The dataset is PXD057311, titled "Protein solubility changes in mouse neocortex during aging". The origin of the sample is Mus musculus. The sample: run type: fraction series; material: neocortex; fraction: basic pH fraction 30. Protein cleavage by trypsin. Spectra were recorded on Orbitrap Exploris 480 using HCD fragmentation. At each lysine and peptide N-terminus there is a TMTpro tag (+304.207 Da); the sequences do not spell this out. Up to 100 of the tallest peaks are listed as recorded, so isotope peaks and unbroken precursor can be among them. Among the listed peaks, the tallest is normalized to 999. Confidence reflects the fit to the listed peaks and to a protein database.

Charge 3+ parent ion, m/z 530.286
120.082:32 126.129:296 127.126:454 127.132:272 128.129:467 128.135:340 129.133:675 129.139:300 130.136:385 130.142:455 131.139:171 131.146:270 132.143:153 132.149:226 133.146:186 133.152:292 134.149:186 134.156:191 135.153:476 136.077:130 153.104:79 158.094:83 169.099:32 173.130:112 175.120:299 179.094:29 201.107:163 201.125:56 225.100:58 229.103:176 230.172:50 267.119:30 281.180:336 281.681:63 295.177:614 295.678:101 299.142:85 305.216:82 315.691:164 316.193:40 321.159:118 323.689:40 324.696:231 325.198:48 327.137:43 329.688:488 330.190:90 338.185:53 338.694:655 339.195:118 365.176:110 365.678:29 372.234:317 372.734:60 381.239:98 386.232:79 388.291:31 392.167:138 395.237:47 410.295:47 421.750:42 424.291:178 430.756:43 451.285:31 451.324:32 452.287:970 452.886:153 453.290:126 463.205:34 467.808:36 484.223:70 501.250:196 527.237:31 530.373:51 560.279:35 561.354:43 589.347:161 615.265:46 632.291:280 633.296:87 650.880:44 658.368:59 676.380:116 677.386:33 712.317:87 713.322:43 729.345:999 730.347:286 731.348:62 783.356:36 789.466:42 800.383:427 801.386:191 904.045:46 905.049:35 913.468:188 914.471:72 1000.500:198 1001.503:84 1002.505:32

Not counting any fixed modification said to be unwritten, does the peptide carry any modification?
Nope.

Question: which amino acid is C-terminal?
Arginine, symbol R.

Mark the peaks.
{"729.345": "y5", "452.287": "b1", "129.133": "reporter ion", "338.694": "b3++", "295.177": "b2++", "329.688": "b3-H2O++", "135.153": "reporter ion", "128.129": "reporter ion", "130.142": "reporter ion", "127.126": "reporter ion", "800.383": "y6", "130.136": "reporter ion", "128.135": "reporter ion", "129.139": "reporter ion", "175.120": "y1", "126.129": "reporter ion", "133.152": "reporter ion", "730.347": "y5 isotope", "632.291": "y4", "127.132": "reporter ion", "131.146": "reporter ion", "132.149": "reporter ion", "1000.500": "y8", "501.250": "y3", "134.156": "reporter ion", "801.386": "y6 isotope", "913.468": "y7", "134.149": "reporter ion", "133.146": "reporter ion", "424.291": "a1", "229.103": "internal PM", "131.139": "reporter ion", "201.107": "internal PM-CO", "589.347": "b2", "132.143": "reporter ion", "392.167": "internal PMY", "136.077": "immonium Y", "453.290": "b1 isotope", "321.159": "y2-NH3", "339.195": "b3++ isotope", "676.380": "b3", "173.130": "internal SL-CO", "365.176": "y5++", "295.678": "b2++ isotope", "330.190": "b3-H2O++ isotope", "633.296": "y4 isotope", "712.317": "y5-NH3", "299.142": "internal YY-CO", "1001.503": "y8 isotope", "158.094": "y1-NH3", "305.216": "cleaved tag", "386.232": "b4-H2O++", "914.471": "y7 isotope", "484.223": "y3-NH3", "731.348": "y5 2nd isotope", "658.368": "b3-H2O", "225.100": "internal HS", "201.125": "internal SL", "338.185": "y2", "395.237": "b4++", "615.265": "y4-NH3", "561.354": "a2", "713.322": "y5-NH3 isotope", "430.756": "b5++", "327.137": "internal YY", "421.750": "b5-H2O++", "789.466": "b4", "783.356": "y6-NH3", "560.279": "y9-H2O++", "463.205": "internal APMY", "677.386": "b3 isotope", "169.099": "internal AP", "1002.505": "y8 2nd isotope", "120.082": "immonium F", "365.678": "y5++ isotope"}

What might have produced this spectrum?
FHSLAPMYYR (high, 99%)

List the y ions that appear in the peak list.
y1, y2, y3, y4, y5, y6, y7 and y8.